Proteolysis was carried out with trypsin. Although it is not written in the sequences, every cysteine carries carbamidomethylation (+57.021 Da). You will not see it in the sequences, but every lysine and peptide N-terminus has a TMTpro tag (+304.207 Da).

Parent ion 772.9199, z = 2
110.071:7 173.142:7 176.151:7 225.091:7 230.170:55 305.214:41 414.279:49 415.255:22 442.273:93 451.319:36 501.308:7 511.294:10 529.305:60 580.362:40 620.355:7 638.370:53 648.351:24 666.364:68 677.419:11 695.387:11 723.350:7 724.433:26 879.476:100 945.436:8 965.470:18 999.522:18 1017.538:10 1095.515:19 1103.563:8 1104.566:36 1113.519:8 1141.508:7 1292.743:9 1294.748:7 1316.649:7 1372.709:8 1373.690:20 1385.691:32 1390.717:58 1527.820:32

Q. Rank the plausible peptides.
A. HSHPSDEK
How sure: very high
Other candidates: none in contention

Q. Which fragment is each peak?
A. y5 at 879.476 | b1 at 442.273 | b3 at 666.364 | b2 at 529.305 | a3 at 638.370 | a1 at 414.279 | cleaved tag at 305.214 | y2 at 580.362 | y1 at 451.319 | b3-H2O at 648.351 | b6 at 965.470 | y3 at 695.387 | b2-H2O at 511.294 | y7 at 1103.563 | immonium H at 110.071 | a2 at 501.308

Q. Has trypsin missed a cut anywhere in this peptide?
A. The peptide contains none.

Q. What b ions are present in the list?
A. b1, b2, b3 and b6.

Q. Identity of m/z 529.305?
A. m/z 529.305 corresponds to b2, i.e. the first 2 residues (HS), charge 1+.